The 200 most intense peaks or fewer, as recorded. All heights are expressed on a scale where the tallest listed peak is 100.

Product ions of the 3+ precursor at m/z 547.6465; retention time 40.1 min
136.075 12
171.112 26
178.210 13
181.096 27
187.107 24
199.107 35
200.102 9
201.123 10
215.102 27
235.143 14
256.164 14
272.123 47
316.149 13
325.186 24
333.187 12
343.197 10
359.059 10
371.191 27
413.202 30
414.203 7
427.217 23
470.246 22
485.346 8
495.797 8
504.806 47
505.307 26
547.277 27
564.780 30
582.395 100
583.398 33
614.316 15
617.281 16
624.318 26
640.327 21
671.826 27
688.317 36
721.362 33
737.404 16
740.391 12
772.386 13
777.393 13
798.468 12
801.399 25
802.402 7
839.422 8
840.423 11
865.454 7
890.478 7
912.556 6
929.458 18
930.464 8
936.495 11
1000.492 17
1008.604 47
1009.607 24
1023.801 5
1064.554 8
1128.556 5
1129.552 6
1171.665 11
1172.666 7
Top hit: VDGVVYPLTDPPKLK
Reliability: confident, 99%
Modified residues: none
Calculated monoisotopic mass: 1639.9185 Da
Error: -0.5 ppm
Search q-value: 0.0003
Fragment annotation: 485.346 (y4); 582.395 (y5); 798.468 (y7); 1008.604 (y9); 504.806 (y9 2+); 1171.665 (y10); 215.102 (b2); 272.123 (b3); 371.191 (b4); 495.797 (y9-H2O 2+); 187.107 (a2); 343.197 (a4); 256.164 (internal-GVV); 427.217 (internal-PLTD); 136.075 (Y immonium); 505.307 (y9 2+ M+1); 583.398 (y5 M+1); 1009.607 (y9 M+1); 1172.666 (y10 M+1)

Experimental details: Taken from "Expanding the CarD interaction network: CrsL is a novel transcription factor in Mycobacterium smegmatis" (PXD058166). Sample source (organism): Mycolicibacterium smegmatis. Experimental condition: material: cells; genotype: ApeB-FLAG; treatment: anhydrotetracycline induction; dose: 10 ng/mL anhydrotetracycline; time: exponential phase (6 h); medium: Middlebrook 7H9 with 0.2% glycerol and 0.05% Tween 80; extract: anti-FLAG immunoprecipitation eluate. Cleavage enzyme: trypsin. Instrument = Orbitrap Fusion Lumos; fragmentation = HCD.